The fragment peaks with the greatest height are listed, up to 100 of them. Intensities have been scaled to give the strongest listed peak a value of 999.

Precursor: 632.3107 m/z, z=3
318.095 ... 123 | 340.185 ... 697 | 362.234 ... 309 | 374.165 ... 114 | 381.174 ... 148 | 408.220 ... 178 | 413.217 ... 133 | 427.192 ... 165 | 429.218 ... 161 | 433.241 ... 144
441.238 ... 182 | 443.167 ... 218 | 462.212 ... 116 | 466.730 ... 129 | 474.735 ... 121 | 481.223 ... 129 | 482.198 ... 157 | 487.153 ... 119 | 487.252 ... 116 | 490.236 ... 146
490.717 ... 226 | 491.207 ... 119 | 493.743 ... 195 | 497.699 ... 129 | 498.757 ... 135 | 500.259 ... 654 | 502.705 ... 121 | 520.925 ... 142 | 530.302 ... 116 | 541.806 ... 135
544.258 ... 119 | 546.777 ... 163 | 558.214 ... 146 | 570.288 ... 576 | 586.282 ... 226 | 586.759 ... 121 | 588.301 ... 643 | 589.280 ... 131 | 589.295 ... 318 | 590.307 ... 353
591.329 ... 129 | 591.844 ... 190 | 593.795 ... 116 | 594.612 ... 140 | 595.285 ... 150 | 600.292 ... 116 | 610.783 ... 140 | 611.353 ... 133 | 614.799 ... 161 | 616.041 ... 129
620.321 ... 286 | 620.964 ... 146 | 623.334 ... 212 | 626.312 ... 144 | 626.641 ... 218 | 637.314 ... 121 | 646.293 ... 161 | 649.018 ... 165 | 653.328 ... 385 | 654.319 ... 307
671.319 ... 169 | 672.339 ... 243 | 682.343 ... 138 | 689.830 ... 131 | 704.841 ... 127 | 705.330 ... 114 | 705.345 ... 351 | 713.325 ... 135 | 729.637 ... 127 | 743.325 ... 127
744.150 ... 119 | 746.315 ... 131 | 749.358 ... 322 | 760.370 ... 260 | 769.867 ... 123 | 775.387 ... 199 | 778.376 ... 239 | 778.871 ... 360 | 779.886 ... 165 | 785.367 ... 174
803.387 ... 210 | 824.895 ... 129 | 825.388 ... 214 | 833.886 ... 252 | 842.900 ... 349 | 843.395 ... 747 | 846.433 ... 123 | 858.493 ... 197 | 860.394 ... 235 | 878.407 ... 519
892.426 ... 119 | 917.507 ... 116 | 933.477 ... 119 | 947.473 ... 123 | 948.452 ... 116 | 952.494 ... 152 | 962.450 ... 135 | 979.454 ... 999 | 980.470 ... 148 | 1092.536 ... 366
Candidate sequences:
  (+26.02)-IAEFTTNLTEEEEKSK, probability 0.90
Monoisotopic mass: 1893.9208 Da
Cleavages seen: 10 of 15
Protein: Myosin-9 (MYH9, P35579)
Protein's organism: Homo sapiens
Stretches of unproven order: I1-A2, T6-N7, K14-K16
What each peak is:
ion	m/z
b3	340.185
y3	362.234
y8-18^2+	481.223
b4	487.252
y8^2+	490.236
y9^2+	546.777
b5-18	570.288
b5	588.301
y10-17^2+	595.285
y5	620.321
parent-18^3+	626.312
parent-17^3+	626.641
y11^2+	654.319
y12^2+	704.841
y6	749.358
y13-17^2+	769.867
y13^2+	778.376
y13^2+ isotope	778.871
b7-18	785.367
b7	803.387
y14-18^2+	833.886
y14^2+	842.900
y7-18	860.394
y7	878.407
y8	979.454
y9	1092.536

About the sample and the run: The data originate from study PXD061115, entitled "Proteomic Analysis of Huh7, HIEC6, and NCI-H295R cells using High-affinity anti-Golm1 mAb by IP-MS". The sample analysed here came from Homo sapiens. Sample details: strain: HIEC-6; treatment: anti-Golm1 (GP73) antibody pull-down; extract: immunoprecipitation. Digested with trypsin. Acquisition was done on Bruker Daltonics timsTOF series.